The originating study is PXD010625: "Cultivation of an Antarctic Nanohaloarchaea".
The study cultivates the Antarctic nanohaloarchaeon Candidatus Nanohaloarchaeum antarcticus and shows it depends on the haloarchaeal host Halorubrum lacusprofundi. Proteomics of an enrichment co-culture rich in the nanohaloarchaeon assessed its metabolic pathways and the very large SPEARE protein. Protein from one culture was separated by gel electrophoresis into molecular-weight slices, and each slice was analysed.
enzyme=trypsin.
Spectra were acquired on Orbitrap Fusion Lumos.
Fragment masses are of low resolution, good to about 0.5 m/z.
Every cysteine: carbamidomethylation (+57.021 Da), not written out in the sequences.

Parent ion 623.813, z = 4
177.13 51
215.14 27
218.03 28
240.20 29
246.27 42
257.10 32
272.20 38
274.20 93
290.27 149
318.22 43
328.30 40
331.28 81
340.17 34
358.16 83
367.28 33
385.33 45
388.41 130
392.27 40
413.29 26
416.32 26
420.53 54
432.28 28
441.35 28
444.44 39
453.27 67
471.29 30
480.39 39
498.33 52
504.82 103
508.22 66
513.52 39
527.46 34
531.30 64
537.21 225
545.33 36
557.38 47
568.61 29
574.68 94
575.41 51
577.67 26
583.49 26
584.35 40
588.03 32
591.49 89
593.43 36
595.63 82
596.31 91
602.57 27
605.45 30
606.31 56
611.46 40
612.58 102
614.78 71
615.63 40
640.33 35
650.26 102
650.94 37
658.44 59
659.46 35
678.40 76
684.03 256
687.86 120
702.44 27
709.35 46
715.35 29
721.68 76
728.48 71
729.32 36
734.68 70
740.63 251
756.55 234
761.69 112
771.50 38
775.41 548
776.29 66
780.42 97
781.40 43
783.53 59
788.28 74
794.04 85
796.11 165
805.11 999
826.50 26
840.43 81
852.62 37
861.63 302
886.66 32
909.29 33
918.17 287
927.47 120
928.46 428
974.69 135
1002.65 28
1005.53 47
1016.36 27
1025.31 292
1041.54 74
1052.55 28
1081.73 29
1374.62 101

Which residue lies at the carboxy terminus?
Arginine [R].

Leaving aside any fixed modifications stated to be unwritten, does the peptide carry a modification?
No modification to report.

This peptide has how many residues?
It has 23 residues.

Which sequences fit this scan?
LCGLTLLLPHGYEGQGPEHSSAR
Confidence: very strong
Also possible: n/a

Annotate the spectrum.
805.11 (y15++) | 861.63 (y16++) | 1025.31 (y19++ or y10+) | 918.17 (y17++) | 684.03 (y19+++) | 740.63 (y21+++) | 756.55 (y14++) | 537.21 (y15+++) | 796.11 (y15-H2O++) | 974.69 (y18++) | 687.86 (y13++) | 504.82 (y14+++) | 612.58 (y17+++) | 650.26 (y18+++ or y12-H2O++) | 1374.62 (y13+) | 574.68 (y16+++) | 274.20 (b2+) | 794.04 (y22+++) | 331.28 (b3+) | 840.43 (y8+) | 658.44 (b6+) | 783.53 (y7+) | 557.38 (y5+) | 771.50 (b7+) | 545.33 (b5+) | 640.33 (b6-H2O+) | 1081.73 (y20++)

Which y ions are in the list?
y5, y7, y8, y13, y14, y15, y16, y17, y18, y19, y20, y21 and y22.